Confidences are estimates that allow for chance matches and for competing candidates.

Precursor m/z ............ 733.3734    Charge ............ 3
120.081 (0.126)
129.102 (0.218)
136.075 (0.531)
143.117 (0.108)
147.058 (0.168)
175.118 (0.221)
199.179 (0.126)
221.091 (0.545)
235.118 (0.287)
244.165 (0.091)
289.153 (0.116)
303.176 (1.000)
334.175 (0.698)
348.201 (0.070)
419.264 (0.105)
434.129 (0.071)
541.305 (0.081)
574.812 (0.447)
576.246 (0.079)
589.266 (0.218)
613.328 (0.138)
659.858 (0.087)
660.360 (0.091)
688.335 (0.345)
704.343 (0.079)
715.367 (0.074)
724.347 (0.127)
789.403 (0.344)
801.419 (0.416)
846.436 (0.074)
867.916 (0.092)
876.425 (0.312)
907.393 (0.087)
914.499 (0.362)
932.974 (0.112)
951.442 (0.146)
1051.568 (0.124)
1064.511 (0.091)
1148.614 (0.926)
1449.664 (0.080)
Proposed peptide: YGLLC(pam)GSDGLPHLIVNGDQR
Conf.: fairly high
Mods: propionamide on C5
Monoisotopic mass: 2197.0950 Da
Matched intensity: 78%
Cleavages seen: 13 of 19
Stretches of unproven order: Y1-G2, G6-D8, G9-L10, N16-D18
Assigned peaks:
m/z 136.075: Y immonium
m/z 175.118: y1
m/z 221.091: b2
m/z 235.118: int(PH)
m/z 303.176: y2
m/z 334.175: b3
m/z 348.201: int(LPH)
m/z 434.129: int(C(pam)GSD)
m/z 574.812: y10^2
m/z 589.266: y5
m/z 659.858: y12^2
m/z 660.360: y12^2 iso1
m/z 688.335: y6
m/z 789.403: y15^2
m/z 801.419: y7
m/z 867.916: y16-17^2
m/z 876.425: y16^2
m/z 914.499: y8
m/z 932.974: y17^2
m/z 1051.568: y9
m/z 1148.614: y10

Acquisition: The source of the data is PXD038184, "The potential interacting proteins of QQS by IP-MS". The biological source of the sample is Arabidopsis thaliana. The sample: material: anthers; time: flower stage 12-15; extract: immunoprecipitate. Protease: trypsin. Fragment spectra were generated by HCD and measured on LTQ.